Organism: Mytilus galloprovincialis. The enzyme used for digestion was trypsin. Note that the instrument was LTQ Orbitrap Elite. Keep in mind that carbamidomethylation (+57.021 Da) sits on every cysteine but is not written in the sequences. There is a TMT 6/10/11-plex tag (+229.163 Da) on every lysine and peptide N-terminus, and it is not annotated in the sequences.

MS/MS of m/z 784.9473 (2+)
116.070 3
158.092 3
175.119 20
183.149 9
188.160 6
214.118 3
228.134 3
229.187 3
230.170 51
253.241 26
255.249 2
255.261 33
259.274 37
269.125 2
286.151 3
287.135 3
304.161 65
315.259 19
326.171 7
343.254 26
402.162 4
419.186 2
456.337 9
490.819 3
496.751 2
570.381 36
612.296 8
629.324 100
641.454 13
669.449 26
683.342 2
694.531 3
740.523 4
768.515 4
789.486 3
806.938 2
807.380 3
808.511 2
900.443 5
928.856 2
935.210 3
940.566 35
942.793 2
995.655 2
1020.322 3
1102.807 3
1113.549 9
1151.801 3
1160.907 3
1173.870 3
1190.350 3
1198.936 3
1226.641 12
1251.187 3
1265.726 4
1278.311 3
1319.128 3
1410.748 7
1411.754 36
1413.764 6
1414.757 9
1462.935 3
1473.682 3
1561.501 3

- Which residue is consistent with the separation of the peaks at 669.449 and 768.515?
  Delta = 99.066; match: valine (V) (residue mass 99.068).

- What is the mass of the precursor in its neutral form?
  It comes to 1567.880 Da, via (m/z − 1.00728) × 2.

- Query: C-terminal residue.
  R, arginine.

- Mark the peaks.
  158.09: y1-NH3, 175.12: y1, 214.12: int NV, 228.13: int IN, 230.17: tag ion, 286.15: y2-H2O, 287.14: y2-NH3, 304.16: y2, 315.26: a1, 326.17: int DPI, 343.25: b1, 402.16: y3-NH3, 419.19: y3, 456.34: b2, 570.38: b3, 612.30: y5-NH3, 629.32: y5, 641.45: a4, 669.45: b4, 740.52: a5, 768.52: b5, 808.51: b6-NH3, 900.44: y8, 940.57: b7, 1113.55: y10, 1226.64: y11, 1265.73: b10

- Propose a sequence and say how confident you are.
  IINVVGDPIDER
Confidence: 99%

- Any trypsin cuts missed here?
  Missed cleavages: none.